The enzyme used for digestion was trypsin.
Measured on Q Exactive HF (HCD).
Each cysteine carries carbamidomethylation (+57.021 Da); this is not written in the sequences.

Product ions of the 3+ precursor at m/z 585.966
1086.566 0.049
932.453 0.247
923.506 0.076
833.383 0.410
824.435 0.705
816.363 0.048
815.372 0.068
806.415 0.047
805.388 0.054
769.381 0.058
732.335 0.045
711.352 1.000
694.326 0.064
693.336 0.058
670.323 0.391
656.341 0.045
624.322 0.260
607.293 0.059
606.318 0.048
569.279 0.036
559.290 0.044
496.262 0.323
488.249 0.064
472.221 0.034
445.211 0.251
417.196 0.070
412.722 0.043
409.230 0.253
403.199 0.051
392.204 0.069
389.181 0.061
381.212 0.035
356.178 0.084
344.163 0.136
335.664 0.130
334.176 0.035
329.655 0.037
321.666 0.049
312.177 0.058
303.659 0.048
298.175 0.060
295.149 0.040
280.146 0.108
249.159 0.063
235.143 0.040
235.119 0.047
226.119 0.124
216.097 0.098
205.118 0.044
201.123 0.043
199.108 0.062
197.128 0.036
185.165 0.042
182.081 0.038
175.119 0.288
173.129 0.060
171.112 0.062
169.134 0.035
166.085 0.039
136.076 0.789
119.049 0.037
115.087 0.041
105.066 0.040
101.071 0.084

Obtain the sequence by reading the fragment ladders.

The precursor ion at m/z 585.966 carries charge 3+, so its neutral mass is 1754.876 Da.

y fragments, read from the C-terminus, starting with one water and one proton (19.018):
y1 175.119: +156.101 = R
y2 312.177: +137.058 = H
y3 409.230: +97.053 = P
y4 496.262: +87.032 = S
y5 624.322: +128.060 = Q
y6 711.352: +87.030 = S
y7 824.435: +113.083 = L/I
y8 923.506: +99.071 = V
y9 1086.566: +163.060 = Y
Interval from the last y ion to the full peptide (MH+): 669.32 = residues not identified by this step

b series (read from the N-terminus; start 1.007, a proton):
b2 199.108: +198.101 = possibly P + T (order not shown)
b3 298.175: +99.067 = V
b4 445.211: +147.036 = M(+15.99)
b6 670.323: +225.112 = possibly P + Q (order not shown)
b7 833.383: +163.060 = Y
b8 932.453: +99.070 = V

Reading, N- to C-terminus: <198.101>VM[Oxidation]<225.112>YVLSQSPHR (unresolved stretches are given as masses). I and L are not distinguished.

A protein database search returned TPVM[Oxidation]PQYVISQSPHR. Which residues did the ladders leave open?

Gap 198.101 -> TP (198.100)
Gap 225.112 -> PQ (225.111)
Its calculated mass is 1754.877 Da, and the precursor gives 1754.876.

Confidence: secure
Peak identities:
101.071 → imm. Q
136.076 → imm. Y
169.134 → internal PV-CO
171.112 → a2
173.129 → internal IS-CO
175.119 → y1
197.128 → internal PV
199.108 → b2
201.123 → internal IS
205.118 → y3^2
216.097 → internal SQ
226.119 → internal PQ
235.119 → internal PH
295.149 → y2-NH3
298.175 → b3
303.659 → y5-H2O^2
312.177 → y2
344.163 → internal PVM[Oxidation]
356.178 → y6^2
381.212 → b4-CH4SO
389.181 → internal PQY
392.204 → y3-NH3
409.230 → y3
412.722 → y7^2
445.211 → b4
472.221 → internal VM[Oxidation]PQ
488.249 → internal PQYV
496.262 → y4
607.293 → y5-NH3
624.322 → y5
656.341 → y11^2
670.323 → b6
693.336 → y6-H2O
694.326 → y6-NH3
711.352 → y6
732.335 → internal PVM[Oxidation]PQY
769.381 → b7-CH4SO
805.388 → a7
815.372 → b7-H2O
816.363 → b7-NH3
824.435 → y7
833.383 → b7
923.506 → y8
932.453 → b8
1086.566 → y9